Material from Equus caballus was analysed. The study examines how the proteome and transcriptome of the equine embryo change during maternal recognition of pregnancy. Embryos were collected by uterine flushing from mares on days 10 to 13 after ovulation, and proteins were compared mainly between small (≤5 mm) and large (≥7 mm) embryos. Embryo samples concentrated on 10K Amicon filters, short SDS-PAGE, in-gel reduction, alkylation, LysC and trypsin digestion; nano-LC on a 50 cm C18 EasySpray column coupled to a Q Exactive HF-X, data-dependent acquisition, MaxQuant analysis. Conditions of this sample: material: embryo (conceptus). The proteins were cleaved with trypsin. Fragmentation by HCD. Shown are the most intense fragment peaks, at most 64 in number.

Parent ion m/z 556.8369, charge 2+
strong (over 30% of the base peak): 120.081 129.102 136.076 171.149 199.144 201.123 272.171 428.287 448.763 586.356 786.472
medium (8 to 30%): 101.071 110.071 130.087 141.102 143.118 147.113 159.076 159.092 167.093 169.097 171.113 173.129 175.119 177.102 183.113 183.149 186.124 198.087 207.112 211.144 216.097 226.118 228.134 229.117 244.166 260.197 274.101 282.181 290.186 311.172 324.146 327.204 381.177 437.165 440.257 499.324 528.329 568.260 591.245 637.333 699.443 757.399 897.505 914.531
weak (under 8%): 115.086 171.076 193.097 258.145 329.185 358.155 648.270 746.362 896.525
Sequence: VVQSLSAPALK [almost certain, 99%]
Modified residues: none; Elemental formula: C50H89N13O15; Calculated monoisotopic mass: 1111.6601 Da; Explained intensity: 63%; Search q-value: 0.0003; From protein: MYB binding protein 1a (MYBBP1A, A0A9L0STM6); Residues whose order the peaks leave open: P8-A9
Peak identities: 101.071 -> immonium Q; 129.102 -> y1-H2O; 130.087 -> y1-NH3; 141.102 -> int(AP-CO); 147.113 -> y1; 159.076 -> int(SA); 169.097 -> int(AP); 171.149 -> a2; 173.129 -> int(SL-CO); 183.113 -> int(SL-H2O); 198.087 -> int(QS-H2O); 199.144 -> b2; 201.123 -> int(SL); 216.097 -> int(QS); 228.134 -> int(VQ); 260.197 -> y2; 282.181 -> int(PAL); 327.204 -> b3; 428.287 -> y4; 448.763 -> y9-H2O^2; 499.324 -> y5; 586.356 -> y6; 699.443 -> y7; 786.472 -> y8; 896.525 -> y9-H2O; 897.505 -> y9-NH3; 914.531 -> y9